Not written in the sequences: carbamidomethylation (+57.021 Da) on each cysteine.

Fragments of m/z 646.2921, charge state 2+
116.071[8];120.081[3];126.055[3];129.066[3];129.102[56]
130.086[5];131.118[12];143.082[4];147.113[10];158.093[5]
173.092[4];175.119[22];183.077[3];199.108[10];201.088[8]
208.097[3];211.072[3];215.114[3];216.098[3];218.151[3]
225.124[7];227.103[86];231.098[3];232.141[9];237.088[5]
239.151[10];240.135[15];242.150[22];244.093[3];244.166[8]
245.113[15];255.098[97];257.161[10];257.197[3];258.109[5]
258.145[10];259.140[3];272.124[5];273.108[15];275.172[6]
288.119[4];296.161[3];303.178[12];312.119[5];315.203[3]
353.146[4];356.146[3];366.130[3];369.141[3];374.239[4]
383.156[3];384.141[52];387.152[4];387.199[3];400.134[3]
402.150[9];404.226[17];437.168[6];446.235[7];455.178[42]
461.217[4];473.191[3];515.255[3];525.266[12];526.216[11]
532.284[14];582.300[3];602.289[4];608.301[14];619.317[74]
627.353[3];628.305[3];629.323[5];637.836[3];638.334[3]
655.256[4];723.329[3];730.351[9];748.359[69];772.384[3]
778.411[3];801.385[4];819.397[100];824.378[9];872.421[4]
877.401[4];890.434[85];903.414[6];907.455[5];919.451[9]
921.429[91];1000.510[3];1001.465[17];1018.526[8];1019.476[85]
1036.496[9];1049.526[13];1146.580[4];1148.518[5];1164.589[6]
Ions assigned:
175.119: y1 +R
232.141: y2 +G
303.178: y3 +A
404.226: y4 +T
532.284: y5 +Q
619.317: y6 +S
748.359: y7 +E
819.397: y8 +A
890.434: y9 +A
1019.476: y10 +E
1148.518: y11 +E
273.108: b2 +[Acetyl]-TE
402.150: b3 +E
473.191: b4 +A
158.093: y1-17
215.114: y2-17
387.199: y4-17
515.255: y5-17
602.289: y6-17
730.351: y7-18
801.385: y8-18
872.421: y9-18
1001.465: y10-18
255.098: b2-18
384.141: b3-18
455.178: b4-18
526.216: b5-18
655.256: b6-18
116.071: a1
245.113: a2
129.066: AG internal
143.082: AA internal
173.092: TA internal
183.077: EA-18 internal
201.088: EA internal
216.098: SQ internal
272.124: EAA internal
288.119: AES internal
Assignment: [Acetyl]-TEEAAESQTAGR (99%)
PTMs: acetylation on the N-terminus
Molecular formula: C50H82N16O24
Monoisotopic mass: 1290.5688 Da
Intensity explained: 59%
Neutral mass: 1290.570 Da
Order not fixed by the main ion series: none
Likely also present: LQKPTDSTASSR (2+), giving b2 242.150, y6 608.301, y7 723.329, y8 824.378, y9 921.429, y10 1049.526

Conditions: Sample organism: Homo sapiens. Sample details: clinical group: histologically normal; time: adult; material: natural killer cells; extract: SDS-PAGE gel protein fractionation; method: gel fractionation, LTQ Orbitrap Elite; fraction: 05. Enzyme used for proteolysis: trypsin. Method used for fragmentation: HCD.